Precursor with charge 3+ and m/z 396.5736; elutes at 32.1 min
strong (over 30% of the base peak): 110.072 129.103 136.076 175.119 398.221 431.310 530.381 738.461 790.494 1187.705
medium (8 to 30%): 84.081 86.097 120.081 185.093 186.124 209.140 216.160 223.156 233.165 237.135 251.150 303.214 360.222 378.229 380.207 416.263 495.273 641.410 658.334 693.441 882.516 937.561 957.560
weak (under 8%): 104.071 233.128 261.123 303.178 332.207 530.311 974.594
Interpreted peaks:
* 1187.705 = prec
* 790.494 = y6
* 110.072 = immonium H
* 431.310 = y3
* 398.221 = b3
* 530.381 = y4
* 175.119 = y1
* 136.076 = immonium Y
* 937.561 = y7
* 251.150 = b2
* 380.207 = b3-H2O
* 658.334 = b5
* 693.441 = y5
* 303.214 = y2
* 223.156 = a2
* 86.097 = immonium L/I
* 216.160 = y3^2+
* 120.081 = immonium F
* 84.081 = immonium K-NH3
* 495.273 = b4
* 233.128 = internal-PY-CO
* 261.123 = internal-PY
Leading candidate: HLFPYVKKR
Confidence: 99%
Other contenders: nothing close
Mods: none | Backbone bonds with an ion: 7 of 8 | Protein: Dedicator of cytokinesis protein 10 (DOCK10, Q96BY6) | Location: 2007-2015 | Species: Homo sapiens

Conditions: Taxon: Homo sapiens. The sample: extract: MHC class I immunoprecipitated peptides. Digestion enzyme: none used. Data acquired on orbitrap.